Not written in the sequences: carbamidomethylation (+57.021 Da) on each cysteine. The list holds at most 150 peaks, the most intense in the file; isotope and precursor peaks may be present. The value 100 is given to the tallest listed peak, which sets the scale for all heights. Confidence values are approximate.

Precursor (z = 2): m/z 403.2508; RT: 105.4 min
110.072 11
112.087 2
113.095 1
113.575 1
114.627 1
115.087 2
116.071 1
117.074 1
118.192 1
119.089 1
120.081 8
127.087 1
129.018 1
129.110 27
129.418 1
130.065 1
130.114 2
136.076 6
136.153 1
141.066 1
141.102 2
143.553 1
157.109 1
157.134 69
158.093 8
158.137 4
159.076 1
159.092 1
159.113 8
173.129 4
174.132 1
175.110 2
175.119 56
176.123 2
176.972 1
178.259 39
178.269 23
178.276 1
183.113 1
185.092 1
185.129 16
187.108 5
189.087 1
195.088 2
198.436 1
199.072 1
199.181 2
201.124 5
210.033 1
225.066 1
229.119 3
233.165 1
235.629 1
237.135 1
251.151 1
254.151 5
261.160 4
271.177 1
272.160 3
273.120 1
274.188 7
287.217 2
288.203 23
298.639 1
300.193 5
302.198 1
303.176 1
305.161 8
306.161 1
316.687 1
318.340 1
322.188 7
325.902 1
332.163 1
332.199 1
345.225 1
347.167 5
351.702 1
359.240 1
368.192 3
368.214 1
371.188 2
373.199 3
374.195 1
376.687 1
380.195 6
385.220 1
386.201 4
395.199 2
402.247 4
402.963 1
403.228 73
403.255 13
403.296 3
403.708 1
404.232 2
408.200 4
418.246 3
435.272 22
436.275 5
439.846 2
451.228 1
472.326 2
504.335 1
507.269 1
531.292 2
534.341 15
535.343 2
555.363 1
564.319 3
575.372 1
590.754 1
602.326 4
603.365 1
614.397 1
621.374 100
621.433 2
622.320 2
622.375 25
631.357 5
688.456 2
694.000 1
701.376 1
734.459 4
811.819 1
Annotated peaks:
175.119: y1
322.188: y2
435.272: y3
534.341: y4
621.374: y5
734.459: y6
185.129: b2
272.160: b3
157.109: y1-H2O
158.093: y1-NH3
305.161: y2-NH3
418.246: y3-NH3
603.365: y5-H2O
254.151: b3-H2O
157.134: a2
159.113: SV-CO internal
173.129: LS-CO internal
183.113: LS-H2O internal
187.108: SV internal
201.124: LS internal
233.165: LF-CO internal
261.160: LF internal
300.193: LSV internal
112.087: R-NH3 immonium
120.081: F immonium
158.137: a2 isotope
174.132: LS-CO internal isotope
176.123: y1 isotope
306.161: y2-NH3 isotope
436.275: y3 isotope
535.343: y4 isotope
622.375: y5 isotope
Likeliest peptide: ALSVLFR (99%)
Molecular formula: C38H64N10O9 | Calculated mass: 804.4858 Da | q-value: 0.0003 | From protein: TadC pilus assembly protein (RHE_PE00315, Q2K0V3) | Position in protein: 234-240 | Taxon: Rhizobium etli | Measured neutral mass: 804.487 Da | Order not fixed by the main ion series: none

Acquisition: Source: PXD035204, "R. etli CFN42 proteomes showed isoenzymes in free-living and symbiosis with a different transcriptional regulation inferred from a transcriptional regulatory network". Sample from Rhizobium etli CFN 42. Recorded for this sample: strain: CFN42; material: free-living cells; setting: free-living culture; time: 6 h growth; medium: minimal medium with ammonium chloride and succinate. Protease used: trypsin. Note that the data were acquired on LTQ with HCD fragmentation.